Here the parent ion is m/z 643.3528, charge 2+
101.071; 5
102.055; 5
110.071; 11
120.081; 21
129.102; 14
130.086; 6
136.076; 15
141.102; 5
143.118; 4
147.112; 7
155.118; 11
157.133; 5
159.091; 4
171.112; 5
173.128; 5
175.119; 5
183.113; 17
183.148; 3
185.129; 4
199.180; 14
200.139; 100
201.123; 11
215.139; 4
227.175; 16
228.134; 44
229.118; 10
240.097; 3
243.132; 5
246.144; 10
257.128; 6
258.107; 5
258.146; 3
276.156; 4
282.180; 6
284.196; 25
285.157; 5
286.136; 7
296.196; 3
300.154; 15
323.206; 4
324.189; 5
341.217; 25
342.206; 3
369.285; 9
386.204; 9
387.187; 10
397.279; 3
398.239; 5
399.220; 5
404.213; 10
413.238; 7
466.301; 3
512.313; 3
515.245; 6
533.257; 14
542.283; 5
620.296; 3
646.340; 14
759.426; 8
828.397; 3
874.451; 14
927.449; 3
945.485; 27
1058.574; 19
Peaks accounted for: 147.112 [y1 +K]; 276.156 [y2 +E]; 404.213 [y3 +Q]; 533.257 [y4 +E]; 646.340 [y5 +L]; 759.426 [y6 +I]; 874.451 [y7 +D]; 945.485 [y8 +A]; 1058.574 [y9 +L]; 228.134 [b2 +NL]; 341.217 [b3 +L]; 129.102 [y1-H2O]; 130.086 [y1-NH3]; 258.146 [y2-H2O]; 386.204 [y3-H2O]; 387.187 [y3-NH3]; 515.245 [y4-H2O]; 323.206 [b3-H2O]; 324.189 [b3-NH3]; 200.139 [a2]; 157.133 [int. LA-CO]; 185.129 [int. LA]; 199.180 [int. LL-CO]; 201.123 [int. DI-CO]; 215.139 [int. LE-CO]; 227.175 [int. LL]; 229.118 [int. DI]; 240.097 [int. EQ-H2O]; 243.132 [int. LE]; 258.107 [int. EQ]; 300.154 [int. LAD]; 413.238 [int. LLAD]; 101.071 [Q immonium]; 102.055 [E immonium]
Leading candidate: NLLADILEQEK
P(correct): 99%
Modifications: none | Formula: C56H96N14O20 | Calculated monoisotopic mass: 1284.6925 Da | Backbone bonds with an ion: 9 of 10 | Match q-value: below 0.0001 | Source protein: LD23562p (EG:8D8.4, Q8MR29) | Organism: Drosophila melanogaster | Residues the ladder does not order: N1-L2

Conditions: The sample was sourced from Drosophila melanogaster. Protein digestion was performed with trypsin. The peptide ions were fragmented by HCD; the mass spectrometer was Q Exactive.